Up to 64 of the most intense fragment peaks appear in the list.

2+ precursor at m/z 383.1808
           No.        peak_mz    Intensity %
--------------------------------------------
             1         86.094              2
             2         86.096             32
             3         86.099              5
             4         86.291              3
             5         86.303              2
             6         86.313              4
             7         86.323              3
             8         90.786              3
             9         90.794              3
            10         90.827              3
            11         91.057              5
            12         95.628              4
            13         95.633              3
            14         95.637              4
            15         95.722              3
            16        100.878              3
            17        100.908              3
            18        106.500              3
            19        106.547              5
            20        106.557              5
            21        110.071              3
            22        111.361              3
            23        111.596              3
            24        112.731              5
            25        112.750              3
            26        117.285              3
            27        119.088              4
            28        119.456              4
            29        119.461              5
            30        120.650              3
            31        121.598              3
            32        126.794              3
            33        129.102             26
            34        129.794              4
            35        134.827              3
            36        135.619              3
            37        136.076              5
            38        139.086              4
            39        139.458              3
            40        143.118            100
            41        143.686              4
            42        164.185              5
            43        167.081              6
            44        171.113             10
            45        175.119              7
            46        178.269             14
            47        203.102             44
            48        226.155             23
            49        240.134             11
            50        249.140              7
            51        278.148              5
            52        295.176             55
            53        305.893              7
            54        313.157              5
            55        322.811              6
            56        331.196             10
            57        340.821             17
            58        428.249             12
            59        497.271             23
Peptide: GIS[Phospho]KPSP
P(correct): 75%
Not ruled out: GISKPS[Phospho]P - 20%
The site of the modification is ambiguous.
Measured neutral mass: 764.347 Da
Peaks accounted for, assuming the first:
86.096	immonium L/I
143.118	a2
171.113	b2
203.102	y2
226.155	internal-KP
240.134	b3-H3PO4
249.140	y5-H3PO4++
428.249	y4
497.271	y5-H3PO4

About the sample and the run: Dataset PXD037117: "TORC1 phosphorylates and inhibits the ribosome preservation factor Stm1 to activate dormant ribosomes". Species listed for the study: Saccharomyces cerevisiae and Homo sapiens. Recorded for this sample: extract: phosphopeptides (Fe(III)-IMAC enrichment). Note that the instrument was Orbitrap Fusion Lumos.